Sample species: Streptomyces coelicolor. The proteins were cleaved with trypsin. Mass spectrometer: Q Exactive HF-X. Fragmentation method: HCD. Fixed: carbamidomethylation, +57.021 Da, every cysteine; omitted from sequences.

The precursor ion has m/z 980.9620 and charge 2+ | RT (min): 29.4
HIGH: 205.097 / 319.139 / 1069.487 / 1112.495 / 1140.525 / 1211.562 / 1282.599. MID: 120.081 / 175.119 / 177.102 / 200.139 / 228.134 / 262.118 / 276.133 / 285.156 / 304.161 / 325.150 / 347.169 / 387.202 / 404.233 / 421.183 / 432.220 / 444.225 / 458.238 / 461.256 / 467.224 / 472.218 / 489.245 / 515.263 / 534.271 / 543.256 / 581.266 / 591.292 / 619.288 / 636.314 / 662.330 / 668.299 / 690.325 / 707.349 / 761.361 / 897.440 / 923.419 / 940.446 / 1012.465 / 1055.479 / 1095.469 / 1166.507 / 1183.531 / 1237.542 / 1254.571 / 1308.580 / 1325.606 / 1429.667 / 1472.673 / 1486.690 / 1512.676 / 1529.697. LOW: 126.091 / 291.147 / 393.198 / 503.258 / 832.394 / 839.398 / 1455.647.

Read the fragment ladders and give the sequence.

Precursor m/z 980.9620 at 2+ works out to 1959.909 Da neutral mass.

y series, read from the C-terminus, beginning at water plus a proton (19.018):
y1 175.119: +156.101 = R
y2 304.161: +129.042 = E
y3 467.224: +163.063 = Y
y4 581.266: +114.042 = N
y5 668.299: +87.033 = S
y6 839.398: +171.099 = K(+43.01)
y7 940.446: +101.048 = T
y8 1055.479: +115.033 = D
y9 1112.495: +57.016 = G
y10 1183.531: +71.036 = A
y11 1254.571: +71.040 = A
y12 1325.606: +71.035 = A
y13 1472.673: +147.067 = F
y14 1529.697: +57.024 = G
Intact peptide (MH+) less the final y ion: 431.22 = an unassigned stretch

b series read N-terminus first; origin at a proton (1.007):
b2 205.097: +204.090 = maybe F + G; order not shown
b3 319.139: +114.042 = N
b4 432.220: +113.081 = L/I
b5 489.245: +57.025 = G
b6 636.314: +147.069 = F
b7 707.349: +71.035 = A

Sequence with mass gaps: [204.090]NLGFAAAGDTK[Carbamyl]SNYER. Mass does not tell L from I, so L stands for either.

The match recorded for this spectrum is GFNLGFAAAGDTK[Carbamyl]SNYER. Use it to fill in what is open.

GF weighs 204.090, for the gap of 204.090.
Calculated mass 1959.908 Da; observed 1959.909 Da.

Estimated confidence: strong
Peak annotations: 120.081 is imm(F), 175.119 is y1+, 177.102 is a2+, 200.139 is internal NL-CO, 205.097 is b2+, 228.134 is internal NL, 262.118 is internal FN, 276.133 is internal GFA, 285.156 is internal NLG, 291.147 is a3+, 304.161 is y2+, 319.139 is b3+, 347.169 is internal GFAA, 432.220 is b4+, 467.224 is y3+, 472.218 is b5-NH3+, 489.245 is b5+, 581.266 is y4+, 619.288 is b6-NH3+, 636.314 is b6+, 668.299 is y5+, 690.325 is b7-NH3+, 707.349 is b7+, 761.361 is b8-NH3+, 832.394 is b9-NH3+, 839.398 is y6+, 923.419 is y7-NH3+, 940.446 is y7+, 1055.479 is y8+, 1095.469 is y9-NH3+, 1112.495 is y9+, 1166.507 is y10-NH3+, 1183.531 is y10+, 1237.542 is y11-NH3+, 1254.571 is y11+, 1308.580 is y12-NH3+, 1325.606 is y12+, 1455.647 is y13-NH3+, 1472.673 is y13+, 1512.676 is y14-NH3+, 1529.697 is y14+